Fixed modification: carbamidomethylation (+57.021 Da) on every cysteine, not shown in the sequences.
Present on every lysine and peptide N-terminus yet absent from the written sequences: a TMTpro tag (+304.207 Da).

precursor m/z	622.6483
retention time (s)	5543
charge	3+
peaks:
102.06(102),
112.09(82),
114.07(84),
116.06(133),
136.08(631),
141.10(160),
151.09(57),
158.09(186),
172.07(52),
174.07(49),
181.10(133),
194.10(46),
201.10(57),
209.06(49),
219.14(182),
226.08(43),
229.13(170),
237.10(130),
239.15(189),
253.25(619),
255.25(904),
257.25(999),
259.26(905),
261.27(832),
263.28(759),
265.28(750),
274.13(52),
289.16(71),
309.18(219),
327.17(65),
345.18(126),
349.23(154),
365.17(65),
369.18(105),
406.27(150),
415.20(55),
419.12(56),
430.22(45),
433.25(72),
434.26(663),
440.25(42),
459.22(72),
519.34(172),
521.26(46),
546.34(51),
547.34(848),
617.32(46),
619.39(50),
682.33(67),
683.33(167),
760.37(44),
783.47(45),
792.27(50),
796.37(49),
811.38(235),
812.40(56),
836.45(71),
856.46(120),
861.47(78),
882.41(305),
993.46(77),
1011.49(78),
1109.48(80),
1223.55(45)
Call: ELPPDQAEYCIAR
Conf.: 99%
Molecular formula: C75[13C]7H129N19[15N]2O26S | Monoisotopic mass: 1864.9314 Da | Share of listed intensity explained: 28% | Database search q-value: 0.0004 | Observed mass: 1864.923 Da | Order not shown by the fragments: P3-D5, Y9-R13
What each peak is: 547.34 = b2, 434.26 = b1, 136.08 = Imm-Y, 882.41 = y7, 811.38 = y6, 158.09 = y1-NH3, 519.34 = a2, 229.13 = y2-NH3, 406.27 = a1, 856.46 = b5, 993.46 = y8-NH3, 682.33 = y5

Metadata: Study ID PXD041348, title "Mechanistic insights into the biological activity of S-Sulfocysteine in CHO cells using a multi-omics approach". Origin (species): Cricetulus griseus. Conditions of this sample: run type: fraction series; strain: CHO-K1 GS; material: cells; extract: tryptic peptides, high pH reversed-phase fraction; fraction: fraction 1. Proteins were digested with trypsin. The instrument was timsTOF Pro.